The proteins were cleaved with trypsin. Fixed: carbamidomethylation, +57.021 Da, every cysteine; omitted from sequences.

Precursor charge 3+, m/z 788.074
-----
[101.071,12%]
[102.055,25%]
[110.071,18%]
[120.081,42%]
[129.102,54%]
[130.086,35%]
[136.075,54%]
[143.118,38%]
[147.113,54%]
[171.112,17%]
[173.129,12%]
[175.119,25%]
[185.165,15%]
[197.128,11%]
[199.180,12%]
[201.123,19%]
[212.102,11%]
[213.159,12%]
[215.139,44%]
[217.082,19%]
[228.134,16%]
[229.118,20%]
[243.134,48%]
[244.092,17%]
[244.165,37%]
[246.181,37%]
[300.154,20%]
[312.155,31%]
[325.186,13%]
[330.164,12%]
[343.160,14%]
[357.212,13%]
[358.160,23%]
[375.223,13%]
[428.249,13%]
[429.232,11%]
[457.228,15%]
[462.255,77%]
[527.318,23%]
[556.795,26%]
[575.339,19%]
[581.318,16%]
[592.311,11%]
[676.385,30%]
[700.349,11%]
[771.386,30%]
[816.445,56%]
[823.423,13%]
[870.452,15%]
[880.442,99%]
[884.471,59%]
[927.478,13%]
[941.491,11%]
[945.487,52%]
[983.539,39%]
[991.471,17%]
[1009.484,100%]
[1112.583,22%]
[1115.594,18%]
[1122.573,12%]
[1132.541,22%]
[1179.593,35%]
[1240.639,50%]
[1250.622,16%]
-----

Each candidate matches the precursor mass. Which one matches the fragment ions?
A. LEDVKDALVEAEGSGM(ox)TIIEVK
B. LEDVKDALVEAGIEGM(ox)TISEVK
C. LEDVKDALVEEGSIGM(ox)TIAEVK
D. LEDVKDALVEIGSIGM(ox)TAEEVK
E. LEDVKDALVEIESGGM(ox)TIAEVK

B, that is, LEDVKDALVEAGIEGM(ox)TISEVK.

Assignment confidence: confident, 99%
Peak annotations:
y1 +K 147.113
y2 +V 246.181
y3 +E 375.223
y4 +S 462.255
y5 +I 575.339
y6 +T 676.385
y7 +M(ox) 823.423
y8 +G 880.442
y9 +E 1009.484
y10 +I 1122.573
y11 +G 1179.593
y12 +A 1250.622
b2 +LE 243.134
b3 +D 358.160
b4 +V 457.228
b6 +KD 700.349
b7 +A 771.386
b8 +L 884.471
b9 +V 983.539
b10 +E 1112.583
b10²⁺ 556.795
b11²⁺ +A 592.311
b12 +G 1240.639
y1-H2O 129.102
y1-NH3 130.086
y3-H2O 357.212
y8-CH4SO 816.445
y9-CH4SO 945.487
y9-H2O 991.471
y11-CH4SO 1115.594
a2 215.139
a3 330.164
a4 429.232
int(GI-CO) 143.118
int(GI) 171.112
int(IS-CO) 173.129
int(LV-CO) 185.165
int(IS) 201.123
int(LV) 213.159
int(SE) 217.082
int(VE) 229.118
int(DAL) 300.154
int(KDAL) 428.249
imm(E) 102.055